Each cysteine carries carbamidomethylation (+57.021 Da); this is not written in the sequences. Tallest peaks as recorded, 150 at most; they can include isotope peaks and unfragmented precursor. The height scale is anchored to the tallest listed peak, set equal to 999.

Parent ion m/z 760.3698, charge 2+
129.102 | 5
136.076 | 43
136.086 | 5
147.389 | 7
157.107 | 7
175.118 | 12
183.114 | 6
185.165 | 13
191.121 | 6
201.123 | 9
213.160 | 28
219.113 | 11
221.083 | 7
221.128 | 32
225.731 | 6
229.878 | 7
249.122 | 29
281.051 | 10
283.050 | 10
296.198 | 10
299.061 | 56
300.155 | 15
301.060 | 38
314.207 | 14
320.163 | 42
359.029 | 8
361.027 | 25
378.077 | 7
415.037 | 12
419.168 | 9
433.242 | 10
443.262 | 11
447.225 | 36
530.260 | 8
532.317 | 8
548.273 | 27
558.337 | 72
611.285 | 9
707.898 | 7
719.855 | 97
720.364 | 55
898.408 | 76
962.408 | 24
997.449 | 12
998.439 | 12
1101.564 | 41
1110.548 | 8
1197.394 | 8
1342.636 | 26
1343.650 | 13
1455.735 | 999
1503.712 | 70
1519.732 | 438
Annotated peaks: y1-H2O at 157.107; y1 at 175.118; b3 at 419.168; y5 at 558.337; b7-CH4SO at 898.408; b7 at 962.408; y9 at 1101.564; precursor at 1519.732
Best match: RM(ox)DELWDVIGNR
Chance of being right: 90%
PTMs: oxidation on M2; Error: +0.1 ppm; Cleavages seen: 3 of 11; Protein's organism: Trichoplusia ni; Observed mass: 1518.725 Da; Order not fixed by the main ion series: R1-D3, E4-D7, V8-N11

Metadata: Species listed for the study: Spodoptera frugiperda and Trichoplusia ni. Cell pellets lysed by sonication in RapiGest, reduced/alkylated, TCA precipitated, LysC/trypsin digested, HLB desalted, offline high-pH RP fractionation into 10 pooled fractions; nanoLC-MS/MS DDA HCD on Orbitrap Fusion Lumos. Sample conditions: strain: High Five; material: cells; extract: tryptic peptides, high pH reversed-phase prefractionated; method: MaxQuant Andromeda peak list, HCD FTMS. Peptides were generated by digestion with trypsin. Fragment m/z values are singly charged equivalents where a charge could be assigned, and as recorded otherwise.